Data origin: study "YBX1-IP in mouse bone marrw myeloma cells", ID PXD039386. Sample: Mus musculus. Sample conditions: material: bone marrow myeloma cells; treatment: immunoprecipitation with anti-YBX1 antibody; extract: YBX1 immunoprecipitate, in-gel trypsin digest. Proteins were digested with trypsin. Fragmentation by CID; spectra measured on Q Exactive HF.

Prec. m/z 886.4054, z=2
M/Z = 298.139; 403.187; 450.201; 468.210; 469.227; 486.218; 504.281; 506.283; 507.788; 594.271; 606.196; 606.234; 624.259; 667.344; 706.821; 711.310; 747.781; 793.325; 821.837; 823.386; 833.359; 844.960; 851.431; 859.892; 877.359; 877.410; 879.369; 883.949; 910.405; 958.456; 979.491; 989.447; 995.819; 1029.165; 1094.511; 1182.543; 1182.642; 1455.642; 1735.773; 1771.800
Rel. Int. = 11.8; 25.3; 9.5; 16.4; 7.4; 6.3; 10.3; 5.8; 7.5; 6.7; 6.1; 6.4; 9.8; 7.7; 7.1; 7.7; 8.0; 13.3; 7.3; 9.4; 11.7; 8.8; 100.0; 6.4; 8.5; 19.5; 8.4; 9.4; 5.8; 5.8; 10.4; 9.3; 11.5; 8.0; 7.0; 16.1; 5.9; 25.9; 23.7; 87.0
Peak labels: 504.281: y4; 667.344: y5; 851.431: y7; 979.491: y8; 1094.511: y9; 403.187: b4; 793.325: b8; 298.139: b3-H2O; 486.218: b5-H2O; 877.410: p-H2O^2+; 1771.800: p
Rank 1: ESVSTSSDQPSYSLER (fairly high)
Modifications: none